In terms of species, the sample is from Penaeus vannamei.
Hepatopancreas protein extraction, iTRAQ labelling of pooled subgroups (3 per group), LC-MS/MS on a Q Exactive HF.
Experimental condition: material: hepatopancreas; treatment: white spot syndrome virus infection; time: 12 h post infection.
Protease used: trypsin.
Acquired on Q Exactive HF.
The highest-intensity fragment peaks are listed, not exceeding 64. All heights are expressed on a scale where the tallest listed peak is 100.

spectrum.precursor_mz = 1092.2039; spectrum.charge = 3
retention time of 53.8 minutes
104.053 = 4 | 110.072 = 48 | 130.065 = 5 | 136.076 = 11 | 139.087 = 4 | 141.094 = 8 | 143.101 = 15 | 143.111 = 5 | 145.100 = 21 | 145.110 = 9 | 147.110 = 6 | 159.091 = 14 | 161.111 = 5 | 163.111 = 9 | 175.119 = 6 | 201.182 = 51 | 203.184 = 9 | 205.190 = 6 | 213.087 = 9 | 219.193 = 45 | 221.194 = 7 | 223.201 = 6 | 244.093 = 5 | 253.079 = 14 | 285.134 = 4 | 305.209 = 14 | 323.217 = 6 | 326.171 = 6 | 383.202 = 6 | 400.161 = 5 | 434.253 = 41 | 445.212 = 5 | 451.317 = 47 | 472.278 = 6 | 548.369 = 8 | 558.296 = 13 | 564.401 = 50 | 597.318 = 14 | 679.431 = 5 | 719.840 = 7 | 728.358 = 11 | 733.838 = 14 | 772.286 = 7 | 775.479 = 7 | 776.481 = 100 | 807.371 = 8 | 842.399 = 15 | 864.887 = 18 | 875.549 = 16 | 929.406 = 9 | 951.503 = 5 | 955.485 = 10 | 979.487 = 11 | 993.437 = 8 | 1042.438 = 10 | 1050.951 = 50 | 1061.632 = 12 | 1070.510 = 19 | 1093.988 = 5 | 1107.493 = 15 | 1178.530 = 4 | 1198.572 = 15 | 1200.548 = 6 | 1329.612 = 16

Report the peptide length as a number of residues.
Residues: 21.

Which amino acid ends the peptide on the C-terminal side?
K, lysine.

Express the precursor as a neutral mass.
3273.590 Da, obtained as 3 × (m/z − 1.00728).

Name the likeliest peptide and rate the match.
{"[iTRAQ8plex]-EYMNIDQMHFDEQDIWVPDIK[iTRAQ8plex]": "near certain"}

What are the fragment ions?
104.053: immonium M
110.072: immonium H
136.076: immonium Y
159.091: immonium W
213.087: PD internal
244.093: DQ internal
285.134: HF internal
326.171: PDI internal
400.161: HFD internal
434.253: b(1)
451.317: y(1)
564.401: y(2)
597.318: b(2)
679.431: y(3)
728.358: b(3)
733.838: b(9)^2
776.481: y(4)
807.371: b(10)^2
842.399: b(4)
864.887: b(11)^2
875.549: y(5)
929.406: b(12)^2
955.485: b(5)
993.437: b(13)^2
1042.438: b(14)-NH3^2
1050.951: b(14)^2
1061.632: y(6)
1070.510: b(6)
1107.493: b(15)^2
1198.572: b(7)
1329.612: b(8)